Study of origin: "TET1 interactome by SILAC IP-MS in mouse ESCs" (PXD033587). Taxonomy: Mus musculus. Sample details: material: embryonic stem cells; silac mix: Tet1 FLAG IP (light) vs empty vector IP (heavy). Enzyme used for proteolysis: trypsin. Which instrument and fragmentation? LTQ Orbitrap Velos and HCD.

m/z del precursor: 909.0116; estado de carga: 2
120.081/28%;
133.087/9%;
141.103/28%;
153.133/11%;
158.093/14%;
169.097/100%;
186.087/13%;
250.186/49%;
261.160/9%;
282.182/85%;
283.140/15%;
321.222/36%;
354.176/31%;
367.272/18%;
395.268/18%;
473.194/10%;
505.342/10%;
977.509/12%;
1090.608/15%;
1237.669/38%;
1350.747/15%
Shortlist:
* NAPAIIFIDELDAIAPK[Label:13C(6)]	near certain
Molecular formula: C78[13C]6H135N19O25; Precursor error: +0.5 ppm; Cleavages seen: 10 of 16; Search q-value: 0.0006
Ions assigned: 120.081 imm F | 141.103 internal AP-CO | 153.133 y1 | 158.093 a2 | 169.097 internal AP | 186.087 b2 | 250.186 y2 | 261.160 internal IF | 282.182 internal PAI | 283.140 b3 | 321.222 y3 | 354.176 b4 | 395.268 internal PAII | 505.342 y5 | 1090.608 y10 | 1237.669 y11 | 1350.747 y12